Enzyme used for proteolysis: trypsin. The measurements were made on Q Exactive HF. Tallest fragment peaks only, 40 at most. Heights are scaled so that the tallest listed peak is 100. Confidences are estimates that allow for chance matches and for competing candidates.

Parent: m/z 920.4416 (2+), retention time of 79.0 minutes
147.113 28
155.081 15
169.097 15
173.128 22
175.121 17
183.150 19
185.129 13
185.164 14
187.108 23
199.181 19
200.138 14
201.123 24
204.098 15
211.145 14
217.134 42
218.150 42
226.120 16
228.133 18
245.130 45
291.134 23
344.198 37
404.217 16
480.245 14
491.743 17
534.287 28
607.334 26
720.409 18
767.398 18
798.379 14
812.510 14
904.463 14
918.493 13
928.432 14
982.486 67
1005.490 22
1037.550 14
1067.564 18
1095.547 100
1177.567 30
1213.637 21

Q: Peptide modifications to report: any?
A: The answer is no.

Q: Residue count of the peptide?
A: Residues: 17.

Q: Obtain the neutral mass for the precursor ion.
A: The calculation (m/z − 1.00728) × 2 returns 1838.869 Da.

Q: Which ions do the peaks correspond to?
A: 147.113 (y1), 218.150 (y2), 480.245 (y4), 767.398 (y7), 904.463 (y8), 1005.490 (y9), 1177.567 (y11), 187.108 (b2), 200.138 (y2-18), 201.123 (y2-17), 169.097 (b2-18)

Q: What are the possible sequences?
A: VSTDFLGDTHSSIFDAK (confident, 99%)

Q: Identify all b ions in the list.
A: b2.

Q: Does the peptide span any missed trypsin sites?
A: Zero missed sites.